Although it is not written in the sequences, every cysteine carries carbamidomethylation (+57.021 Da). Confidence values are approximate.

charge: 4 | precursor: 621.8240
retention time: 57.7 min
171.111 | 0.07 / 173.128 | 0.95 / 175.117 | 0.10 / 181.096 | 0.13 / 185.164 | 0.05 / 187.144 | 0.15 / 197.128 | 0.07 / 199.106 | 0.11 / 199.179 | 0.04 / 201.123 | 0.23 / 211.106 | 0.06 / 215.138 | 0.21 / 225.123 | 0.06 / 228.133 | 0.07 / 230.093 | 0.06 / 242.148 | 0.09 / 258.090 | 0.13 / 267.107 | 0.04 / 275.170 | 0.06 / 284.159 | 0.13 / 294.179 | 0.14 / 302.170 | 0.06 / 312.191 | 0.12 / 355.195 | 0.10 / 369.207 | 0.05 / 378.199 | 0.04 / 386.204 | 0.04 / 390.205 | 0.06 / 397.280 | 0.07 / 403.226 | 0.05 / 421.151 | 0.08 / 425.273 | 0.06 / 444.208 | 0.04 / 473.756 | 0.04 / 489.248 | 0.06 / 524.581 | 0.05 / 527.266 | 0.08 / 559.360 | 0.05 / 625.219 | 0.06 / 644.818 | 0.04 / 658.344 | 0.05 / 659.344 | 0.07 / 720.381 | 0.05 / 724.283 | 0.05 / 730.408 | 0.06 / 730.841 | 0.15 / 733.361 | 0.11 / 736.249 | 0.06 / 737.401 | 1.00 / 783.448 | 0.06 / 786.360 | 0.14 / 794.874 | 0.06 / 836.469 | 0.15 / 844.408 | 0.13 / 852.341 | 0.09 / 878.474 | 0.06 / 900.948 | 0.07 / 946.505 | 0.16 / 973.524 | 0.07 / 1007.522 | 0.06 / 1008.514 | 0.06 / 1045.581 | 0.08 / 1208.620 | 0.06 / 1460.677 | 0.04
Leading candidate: SITAPTLIVQGDADEHVPLHQSR, probability 0.99
Mods: none
Elemental formula: C107H174N32O36
Protein: Peptidase S9 prolyl oligopeptidase catalytic domain-containing protein (NITMOv2_1083, A0A0K2G9I1)
Neutral mass: 2483.267 Da
Peak assignments: 171.11 -> int(PT-CO), 173.13 -> a2, 175.12 -> y1, 181.10 -> int(PT-H2O), 187.14 -> int(IT-CO), 197.13 -> int(VP), 199.11 -> int(PT), 201.12 -> b2, 215.14 -> int(IT), 228.13 -> int(VQ), 267.11 -> int(EH), 284.16 -> b3-H2O, 294.18 -> int(PTL-H2O), 302.17 -> b3, 312.19 -> int(PTL), 355.20 -> b4-H2O, 369.21 -> y6++, 390.21 -> y3, 425.27 -> int(PTLI), 527.27 -> y4, 644.82 -> y11++, 720.38 -> y6-NH3, 730.84 -> y13++, 737.40 -> y6, 786.36 -> y14-NH3++, 794.87 -> y14++, 836.47 -> y7, 844.41 -> y15++, 900.95 -> y16++, 973.52 -> y8, 1460.68 -> y13

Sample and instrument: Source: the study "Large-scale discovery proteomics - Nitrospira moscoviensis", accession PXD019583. The sample material stems from Nitrospira moscoviensis. The sample: run type: fraction series; strain: M-1; genome: NZ_CP011801.1; material: cells; medium: NOB mineral salts medium with nitrite; setting: membrane bioreactor, steady state; extract: soluble protein fraction, high pH reversed-phase fractionated; fraction: high pH fraction 5. The sample was digested using trypsin. Recorded on Q Exactive.